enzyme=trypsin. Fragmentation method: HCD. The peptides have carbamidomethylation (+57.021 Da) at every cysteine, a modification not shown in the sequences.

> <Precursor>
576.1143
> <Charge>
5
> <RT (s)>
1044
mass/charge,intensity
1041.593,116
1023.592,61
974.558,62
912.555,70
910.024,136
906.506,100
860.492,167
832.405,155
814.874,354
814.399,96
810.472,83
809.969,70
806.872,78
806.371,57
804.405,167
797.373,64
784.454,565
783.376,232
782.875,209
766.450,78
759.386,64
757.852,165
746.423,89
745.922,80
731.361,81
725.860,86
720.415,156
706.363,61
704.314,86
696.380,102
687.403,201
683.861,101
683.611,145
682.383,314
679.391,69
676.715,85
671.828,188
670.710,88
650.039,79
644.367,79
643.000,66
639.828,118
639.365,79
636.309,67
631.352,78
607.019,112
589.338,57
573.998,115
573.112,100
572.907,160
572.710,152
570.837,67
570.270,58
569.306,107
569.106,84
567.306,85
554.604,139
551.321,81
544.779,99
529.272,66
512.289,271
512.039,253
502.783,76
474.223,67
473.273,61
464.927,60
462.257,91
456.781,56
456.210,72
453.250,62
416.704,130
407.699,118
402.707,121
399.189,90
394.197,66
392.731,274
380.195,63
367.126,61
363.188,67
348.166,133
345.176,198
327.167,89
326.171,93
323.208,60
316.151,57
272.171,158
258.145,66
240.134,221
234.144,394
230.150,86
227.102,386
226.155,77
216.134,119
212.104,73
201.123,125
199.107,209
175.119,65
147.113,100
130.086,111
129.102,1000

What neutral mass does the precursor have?
2875.535 Da [(m/z − 1.00728) × 5].

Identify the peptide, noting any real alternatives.
KESKEETPEVTKVNHVEKPPKVESK 99%

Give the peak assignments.
y1+ = 147.113, y2+ = 234.144, y3+ = 363.188, y4+ = 462.257, y6+ = 687.403, y7+ = 784.454, y7++ = 392.731, y8+ = 912.555, y8++ = 456.781, y9+ = 1041.593, y10++ = 570.837, y11++ = 639.365, y12++ = 696.380, y13++ = 745.922, y14++ = 809.969, y15++ = 860.492, y15+++ = 573.998, y16++ = 910.024, y16+++ = 607.019, y17++ = 974.558, y17+++ = 650.039, y18+++ = 682.383, b2+ = 258.145, b3+ = 345.176, b4+ = 473.273, b6+ = 731.361, b7+ = 832.405, b7++ = 416.704, y1-H2O+ = 129.102, y1-NH3+ = 130.086, y2-H2O+ = 216.134, y7-H2O+ = 766.450, y9-H2O+ = 1023.592, y9-H2O++ = 512.289, b2-H2O+ = 240.134, b3-H2O+ = 327.167, b7-H2O+ = 814.399, b7-H2O++ = 407.699, a2+ = 230.150, a7+ = 804.405, precursor-NH3^5 = 572.710, TP internal = 199.107, VT internal = 201.123, KP internal = 226.155, PE internal = 227.102, VES internal = 316.151, KPP internal = 323.208, PEV internal = 326.171, ESKE internal = 474.223, PPKVE internal = 551.321, precursor-NH3^5 iso1 = 572.907, precursor-NH3^5 iso2 = 573.112, y13++ iso1 = 746.423, y14++ iso1 = 810.472

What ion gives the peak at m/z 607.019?
For m/z 607.019, the assignment is y16+++: the last 16 residues (VTKVNHVEKPPKVESK), charge 3+.

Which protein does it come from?
Microtubule-associated protein 1B (MAP1B, P46821), residues 559 to 583.